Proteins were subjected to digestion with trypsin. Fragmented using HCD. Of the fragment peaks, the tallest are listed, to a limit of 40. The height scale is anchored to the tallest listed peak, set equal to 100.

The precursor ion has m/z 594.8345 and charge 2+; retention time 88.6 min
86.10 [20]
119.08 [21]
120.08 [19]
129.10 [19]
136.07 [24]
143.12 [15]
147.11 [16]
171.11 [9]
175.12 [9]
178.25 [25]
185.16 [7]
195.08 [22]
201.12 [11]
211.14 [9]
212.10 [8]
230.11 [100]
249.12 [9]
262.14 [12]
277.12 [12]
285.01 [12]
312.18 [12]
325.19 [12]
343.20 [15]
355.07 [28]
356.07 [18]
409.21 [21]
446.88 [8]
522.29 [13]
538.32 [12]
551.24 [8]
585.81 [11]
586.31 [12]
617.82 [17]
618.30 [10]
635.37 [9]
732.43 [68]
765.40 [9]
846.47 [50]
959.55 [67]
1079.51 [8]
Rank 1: TQINPLLFDK
Chance of being right: 99%
Also possible: none close
Elemental formula: C55H89N13O16 | Calculated monoisotopic mass: 1187.6550 Da | Error: -0.5 ppm
Annotated peaks:
- imm. L/I, 86.10
- imm. F, 120.08
- y1-H2O+, 129.10
- y1+, 147.11
- internal PL, 211.14
- b2-H2O+, 212.10
- b2+, 230.11
- y2+, 262.14
- b3-H2O+, 325.19
- b3+, 343.20
- y3+, 409.21
- y4+, 522.29
- precursor-NH3++, 586.31
- y5+, 635.37
- y6+, 732.43
- y7+, 846.47
- y8+, 959.55